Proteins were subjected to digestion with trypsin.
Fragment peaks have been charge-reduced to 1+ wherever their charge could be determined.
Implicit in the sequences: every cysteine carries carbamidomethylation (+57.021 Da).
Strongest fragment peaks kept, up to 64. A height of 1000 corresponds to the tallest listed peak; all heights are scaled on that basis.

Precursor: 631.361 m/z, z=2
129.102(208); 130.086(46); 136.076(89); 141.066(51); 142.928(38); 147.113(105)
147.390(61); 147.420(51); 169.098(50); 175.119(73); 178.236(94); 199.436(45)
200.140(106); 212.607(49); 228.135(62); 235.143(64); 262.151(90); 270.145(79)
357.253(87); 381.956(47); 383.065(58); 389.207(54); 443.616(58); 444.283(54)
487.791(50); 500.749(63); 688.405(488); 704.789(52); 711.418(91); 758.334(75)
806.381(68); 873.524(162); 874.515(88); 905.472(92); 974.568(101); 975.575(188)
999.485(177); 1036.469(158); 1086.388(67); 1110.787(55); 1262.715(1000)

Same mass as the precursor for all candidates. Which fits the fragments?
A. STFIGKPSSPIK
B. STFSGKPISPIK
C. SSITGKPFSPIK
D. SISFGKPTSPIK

Option C. Matched ions (b and y): 4 for A, 4 for B, 9 for C and 6 for D.

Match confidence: very strong
Ions assigned:
| m/z | ion |
|---|---|
| 147.11 | y1 |
| 357.25 | y3 |
| 444.28 | y4 |
| 688.41 | y6 |
| 873.52 | y8 |
| 974.57 | y9 |
| 487.79 | y9 2+ |
| 389.21 | b4 |
| 905.47 | b9 |
| 129.10 | y1-H2O |
| 130.09 | y1-NH3 |
| 270.15 | b3-H2O |